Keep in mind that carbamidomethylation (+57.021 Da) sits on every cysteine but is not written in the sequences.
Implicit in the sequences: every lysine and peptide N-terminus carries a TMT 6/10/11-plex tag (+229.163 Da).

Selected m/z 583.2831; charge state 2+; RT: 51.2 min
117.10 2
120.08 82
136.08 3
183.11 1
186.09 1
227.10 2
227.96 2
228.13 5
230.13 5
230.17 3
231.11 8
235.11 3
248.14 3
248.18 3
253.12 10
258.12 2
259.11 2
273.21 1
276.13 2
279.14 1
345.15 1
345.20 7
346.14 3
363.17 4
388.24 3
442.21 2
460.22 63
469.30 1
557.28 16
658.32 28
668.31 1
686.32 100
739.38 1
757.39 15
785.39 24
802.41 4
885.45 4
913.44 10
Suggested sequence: DDPEVQFS, probability 0.99
Modifications: only the fixed ones
Elemental formula: C48[13C]4H77N10[15N]O19
Calculated monoisotopic mass: 1164.5502 Da
Explained intensity: 89%
Observed mass: 1164.552 Da
Cleavage: one end was not made by the enzyme
Residues the ladder does not order: F7-S8
Fragment assignments: 253.12 [y2+]; 345.20 [b1+]; 460.22 [b2+]; 557.28 [b3+]; 686.32 [b4+]; 785.39 [b5+]; 913.44 [b6+]; 235.11 [y2-H2O+]; 363.17 [y3-H2O+]; 442.21 [b2-H2O+]; 668.31 [b4-H2O+]; 658.32 [a4+]; 757.39 [a5+]; 885.45 [a6+]; 227.10 [internal PE]; 228.13 [internal VQ]; 248.14 [internal QF-CO]; 276.13 [internal QF]; 120.08 [F immonium]; 230.17 [cleaved tag]

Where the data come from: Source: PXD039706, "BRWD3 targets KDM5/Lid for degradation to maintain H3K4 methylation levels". The sample was prepared from Drosophila melanogaster. Sample conditions: material: embryos; time: 18-24 h after egg laying; extract: anti-HA immunoprecipitation; mixed conditions: BRWD3-HA IP and Oregon-R control IP, 3 replicates each. Proteolytic enzyme: trypsin. These are HCD spectra acquired on Orbitrap Fusion.